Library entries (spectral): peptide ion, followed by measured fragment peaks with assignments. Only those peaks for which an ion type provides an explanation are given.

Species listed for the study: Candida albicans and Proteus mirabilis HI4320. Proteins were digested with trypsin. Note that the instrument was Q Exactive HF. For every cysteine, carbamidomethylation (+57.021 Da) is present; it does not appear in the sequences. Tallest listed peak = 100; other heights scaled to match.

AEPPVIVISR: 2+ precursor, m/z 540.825
169.134   59 <internal PV-CO>
173.092   35 <a2>
175.119   25 <y1>
185.165   14 <internal VI-CO>
197.129   52 <internal PV>
201.087   14 <b2>
213.160   9 <internal VI>
262.148   8 <y2>
310.212   15 <internal PVI>
375.234   14 <y3>
407.267   14 <internal PPVI>
409.278   16 <internal PVIV>
474.305   44 <y4>
587.387   84 <y5>
686.464   39 <y6>
783.508   100 <y7>
880.574   35 <y8>
Conf.: secure, 99%

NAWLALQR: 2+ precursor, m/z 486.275
157.134   7 <internal LA-CO>
158.093   40 <a2>
159.092   100 <imm. W>
175.119   38 <y1>
185.129   11 <internal LA>
186.088   15 <b2>
230.129   6 <internal AW-CO>
258.123   5 <internal AW>
272.176   11 <internal WL-CO>
286.152   18 <y2-NH3>
300.172   6 <internal WL>
303.175   5 <y2>
313.187   6 <internal ALQ>
371.212   7 <internal AWL>
372.168   15 <b3>
399.234   9 <y3-NH3>
416.262   12 <y3>
583.354   5 <y5-NH3>
600.382   73 <y5>
786.465   33 <y6>
Conf.: secure, 99%

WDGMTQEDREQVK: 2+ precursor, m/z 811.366
129.102   35 <y1-H2O>
130.086   32 <y1-NH3>
147.113   33 <y1>
159.091   100 <imm. W>
189.069   7 <internal GM>
230.114   7 <internal TQ>
246.180   13 <y2>
302.113   20 <b2>
359.134   54 <b3>
659.379   24 <y5>
774.407   16 <y6>
903.449   21 <y7>
1031.515   20 <y8>
1114.540   7 <y9-H2O>
1115.526   9 <y9-NH3>
1132.564   30 <y9>
1320.600   17 <y11>
1435.629   12 <y12>
Conf.: secure, 99%